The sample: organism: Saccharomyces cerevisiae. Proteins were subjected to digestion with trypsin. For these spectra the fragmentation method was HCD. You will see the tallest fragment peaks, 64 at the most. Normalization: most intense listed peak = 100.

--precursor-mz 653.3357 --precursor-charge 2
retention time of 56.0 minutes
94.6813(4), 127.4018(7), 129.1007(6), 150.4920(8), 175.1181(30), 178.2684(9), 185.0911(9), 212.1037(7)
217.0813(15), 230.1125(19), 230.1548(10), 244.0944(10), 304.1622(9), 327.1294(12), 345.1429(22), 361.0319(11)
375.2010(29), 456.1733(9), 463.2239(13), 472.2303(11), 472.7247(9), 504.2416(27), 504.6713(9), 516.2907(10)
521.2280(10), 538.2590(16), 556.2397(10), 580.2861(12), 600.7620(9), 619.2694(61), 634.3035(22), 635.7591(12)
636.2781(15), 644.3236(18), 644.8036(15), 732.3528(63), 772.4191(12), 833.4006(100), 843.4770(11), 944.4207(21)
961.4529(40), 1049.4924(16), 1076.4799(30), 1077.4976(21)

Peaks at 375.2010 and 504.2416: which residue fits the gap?
Spacing 129.0406 -> glutamate (E), residue mass 129.0426.

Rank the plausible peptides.
TDKKSIEEAER (99%)

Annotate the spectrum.
175.12 (y(1)), 304.16 (y(2)), 375.20 (y(3)), 504.24 (y(4)), 833.40 (y(7)), 217.08 (b(2)), 644.32 (precursor-18^2)

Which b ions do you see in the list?
b2.

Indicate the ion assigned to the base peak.
For m/z 833.4006, the assignment is y(7): the last 7 residues (SIEEAER), charge 1+.

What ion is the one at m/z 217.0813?
The identity of the m/z 217.0813 peak is b(2): the first 2 residues (TD), charge 1+.